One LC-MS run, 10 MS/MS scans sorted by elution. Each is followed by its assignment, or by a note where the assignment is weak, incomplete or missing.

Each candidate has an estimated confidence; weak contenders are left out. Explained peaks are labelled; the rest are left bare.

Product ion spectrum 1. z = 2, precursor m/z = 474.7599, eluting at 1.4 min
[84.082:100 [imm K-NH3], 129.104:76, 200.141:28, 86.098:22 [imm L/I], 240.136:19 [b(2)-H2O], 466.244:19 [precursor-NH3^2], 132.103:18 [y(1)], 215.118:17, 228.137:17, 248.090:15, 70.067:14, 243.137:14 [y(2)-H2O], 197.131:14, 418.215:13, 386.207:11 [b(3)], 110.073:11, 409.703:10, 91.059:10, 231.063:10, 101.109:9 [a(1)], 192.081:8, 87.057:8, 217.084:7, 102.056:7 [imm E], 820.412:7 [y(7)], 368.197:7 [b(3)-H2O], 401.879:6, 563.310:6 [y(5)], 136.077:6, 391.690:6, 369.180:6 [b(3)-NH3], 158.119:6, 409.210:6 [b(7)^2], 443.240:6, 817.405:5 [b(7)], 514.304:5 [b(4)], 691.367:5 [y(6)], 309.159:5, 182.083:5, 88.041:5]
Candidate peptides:
1. KEQKSSEL (98%)
Mass error: +13.6 ppm; Cleavages seen: 5 of 7; Source protein: Leucine-rich repeat-containing protein 37B (LRRC37B, Q96QE4); Protein positions: 886-893

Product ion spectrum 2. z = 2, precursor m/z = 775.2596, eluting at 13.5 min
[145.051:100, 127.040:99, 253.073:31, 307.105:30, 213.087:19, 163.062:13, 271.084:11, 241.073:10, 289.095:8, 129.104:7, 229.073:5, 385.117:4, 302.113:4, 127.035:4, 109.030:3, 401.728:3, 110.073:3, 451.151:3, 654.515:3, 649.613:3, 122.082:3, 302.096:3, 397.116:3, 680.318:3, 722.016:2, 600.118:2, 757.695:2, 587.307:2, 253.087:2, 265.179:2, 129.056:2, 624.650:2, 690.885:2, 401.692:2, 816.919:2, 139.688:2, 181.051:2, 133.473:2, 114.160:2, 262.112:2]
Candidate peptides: no confident match

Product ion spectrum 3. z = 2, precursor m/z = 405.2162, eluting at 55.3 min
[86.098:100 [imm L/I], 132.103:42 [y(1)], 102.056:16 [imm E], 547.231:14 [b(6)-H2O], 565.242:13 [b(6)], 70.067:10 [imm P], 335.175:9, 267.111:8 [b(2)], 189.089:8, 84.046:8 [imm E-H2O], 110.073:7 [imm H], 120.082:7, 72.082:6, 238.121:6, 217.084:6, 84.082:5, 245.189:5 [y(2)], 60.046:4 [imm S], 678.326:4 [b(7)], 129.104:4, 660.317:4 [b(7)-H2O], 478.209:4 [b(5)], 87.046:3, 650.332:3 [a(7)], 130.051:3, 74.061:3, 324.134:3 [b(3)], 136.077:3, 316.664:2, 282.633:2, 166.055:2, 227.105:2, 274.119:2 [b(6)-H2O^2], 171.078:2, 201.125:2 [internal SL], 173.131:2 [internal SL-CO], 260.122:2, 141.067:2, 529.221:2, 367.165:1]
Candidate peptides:
1. HEGPGSLL (90%)
Mass error: +12.3 ppm; Cleavages seen: 5 of 7; Source protein: Insulin-degrading enzyme (IDE, P14735); Protein positions: 340-347

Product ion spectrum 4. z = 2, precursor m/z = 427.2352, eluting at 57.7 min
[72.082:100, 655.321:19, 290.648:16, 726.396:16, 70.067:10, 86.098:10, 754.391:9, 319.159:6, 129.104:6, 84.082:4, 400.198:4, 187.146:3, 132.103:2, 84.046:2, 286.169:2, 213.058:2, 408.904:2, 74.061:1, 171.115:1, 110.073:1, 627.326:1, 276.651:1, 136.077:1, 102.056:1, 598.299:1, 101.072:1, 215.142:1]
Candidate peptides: unknown

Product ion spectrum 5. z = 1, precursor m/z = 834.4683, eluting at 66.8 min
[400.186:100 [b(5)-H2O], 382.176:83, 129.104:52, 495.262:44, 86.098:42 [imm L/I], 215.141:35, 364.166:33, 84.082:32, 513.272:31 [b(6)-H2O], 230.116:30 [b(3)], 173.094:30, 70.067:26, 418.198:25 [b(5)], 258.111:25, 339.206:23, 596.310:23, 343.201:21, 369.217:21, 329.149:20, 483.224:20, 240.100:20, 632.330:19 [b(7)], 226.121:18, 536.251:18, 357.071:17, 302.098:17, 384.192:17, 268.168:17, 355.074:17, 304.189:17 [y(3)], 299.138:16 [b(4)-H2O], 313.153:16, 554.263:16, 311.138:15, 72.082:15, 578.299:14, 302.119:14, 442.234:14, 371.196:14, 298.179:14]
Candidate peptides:
1. AASSTITAL (90%)
Mass error: +13.9 ppm; Cleavages seen: 4 of 8; Source protein: General transcription factor IIH subunit 1 (GTF2H1, P32780); Protein positions: 426-434

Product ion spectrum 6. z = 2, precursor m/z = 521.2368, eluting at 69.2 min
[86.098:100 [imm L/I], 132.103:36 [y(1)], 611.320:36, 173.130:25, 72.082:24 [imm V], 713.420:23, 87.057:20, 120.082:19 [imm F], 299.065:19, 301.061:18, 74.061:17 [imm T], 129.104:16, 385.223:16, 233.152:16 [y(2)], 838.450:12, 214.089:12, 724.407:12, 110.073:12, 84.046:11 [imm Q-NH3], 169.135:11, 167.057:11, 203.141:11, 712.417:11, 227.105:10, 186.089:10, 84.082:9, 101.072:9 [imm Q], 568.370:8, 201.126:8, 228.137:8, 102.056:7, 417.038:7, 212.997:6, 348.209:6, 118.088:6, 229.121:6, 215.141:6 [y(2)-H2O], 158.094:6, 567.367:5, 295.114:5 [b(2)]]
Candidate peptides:
1. FM[Oxidation]DDVGQTL (65%)

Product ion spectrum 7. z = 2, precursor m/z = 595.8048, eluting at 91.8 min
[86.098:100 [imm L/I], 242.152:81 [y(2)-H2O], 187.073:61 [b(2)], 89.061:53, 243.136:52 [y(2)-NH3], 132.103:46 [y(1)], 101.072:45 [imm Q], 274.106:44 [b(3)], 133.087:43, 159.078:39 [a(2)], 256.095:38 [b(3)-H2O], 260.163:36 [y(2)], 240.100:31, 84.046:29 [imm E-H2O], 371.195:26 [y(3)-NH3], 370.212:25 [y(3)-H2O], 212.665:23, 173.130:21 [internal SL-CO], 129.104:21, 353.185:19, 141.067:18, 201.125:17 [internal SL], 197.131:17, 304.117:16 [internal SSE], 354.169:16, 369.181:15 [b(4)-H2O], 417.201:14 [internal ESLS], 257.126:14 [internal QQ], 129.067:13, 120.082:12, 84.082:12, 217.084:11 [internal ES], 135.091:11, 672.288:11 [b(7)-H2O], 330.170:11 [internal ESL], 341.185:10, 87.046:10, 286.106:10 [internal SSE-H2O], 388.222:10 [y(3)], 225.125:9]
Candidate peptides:
1. GESLSSELQQL (95%)
Mass error: +10.4 ppm; Cleavages seen: 5 of 10; Source protein: COMM domain-containing protein 4 (COMMD4, Q9H0A8); Protein positions: 86-96

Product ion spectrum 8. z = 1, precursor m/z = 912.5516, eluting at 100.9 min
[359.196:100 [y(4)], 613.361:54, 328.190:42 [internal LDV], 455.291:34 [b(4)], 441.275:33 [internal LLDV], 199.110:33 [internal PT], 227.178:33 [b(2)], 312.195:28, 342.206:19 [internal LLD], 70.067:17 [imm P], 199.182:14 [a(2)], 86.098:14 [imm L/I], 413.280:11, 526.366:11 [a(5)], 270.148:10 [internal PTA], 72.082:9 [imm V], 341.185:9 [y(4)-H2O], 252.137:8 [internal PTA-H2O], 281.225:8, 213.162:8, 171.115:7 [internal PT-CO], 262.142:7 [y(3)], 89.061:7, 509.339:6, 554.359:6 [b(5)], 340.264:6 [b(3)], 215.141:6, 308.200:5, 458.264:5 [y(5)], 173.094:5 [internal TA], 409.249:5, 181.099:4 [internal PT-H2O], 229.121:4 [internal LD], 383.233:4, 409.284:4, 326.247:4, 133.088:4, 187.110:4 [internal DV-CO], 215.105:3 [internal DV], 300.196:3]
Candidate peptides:
1. LLLDVPTAA (95%)
Mass error: +12.6 ppm; Cleavages seen: 5 of 8; Source protein: Gamma-interferon-inducible lysosomal thiol reductase (IFI30, P13284); Protein positions: 15-23

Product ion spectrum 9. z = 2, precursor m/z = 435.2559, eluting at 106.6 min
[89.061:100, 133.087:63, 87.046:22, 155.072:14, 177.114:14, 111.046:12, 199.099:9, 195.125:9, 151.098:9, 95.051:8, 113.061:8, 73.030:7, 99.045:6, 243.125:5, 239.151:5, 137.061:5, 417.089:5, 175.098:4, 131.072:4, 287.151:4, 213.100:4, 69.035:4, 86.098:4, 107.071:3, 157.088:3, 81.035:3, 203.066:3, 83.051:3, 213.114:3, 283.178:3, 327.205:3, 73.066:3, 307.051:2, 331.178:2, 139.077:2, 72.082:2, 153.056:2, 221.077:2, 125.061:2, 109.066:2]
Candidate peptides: no peptide assigned

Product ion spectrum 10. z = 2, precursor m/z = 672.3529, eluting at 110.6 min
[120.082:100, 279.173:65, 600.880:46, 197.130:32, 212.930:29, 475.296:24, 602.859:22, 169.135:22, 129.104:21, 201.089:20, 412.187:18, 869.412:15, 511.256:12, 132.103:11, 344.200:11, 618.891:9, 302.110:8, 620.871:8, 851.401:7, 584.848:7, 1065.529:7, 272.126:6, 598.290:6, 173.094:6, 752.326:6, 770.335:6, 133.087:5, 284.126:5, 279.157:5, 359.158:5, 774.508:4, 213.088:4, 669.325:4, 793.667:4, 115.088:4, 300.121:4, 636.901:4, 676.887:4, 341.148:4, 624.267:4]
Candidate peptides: unknown

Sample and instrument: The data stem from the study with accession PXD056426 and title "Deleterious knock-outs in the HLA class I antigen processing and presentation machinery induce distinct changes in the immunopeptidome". The sample comes from Homo sapiens. The sample: strain: HAP1; material: cultured cells; extract: HLA class I immunopeptides (W6/32 immunoprecipitation). No protease was added before measurement. The instrument in this experiment was Q Exactive HF; ions were fragmented by HCD.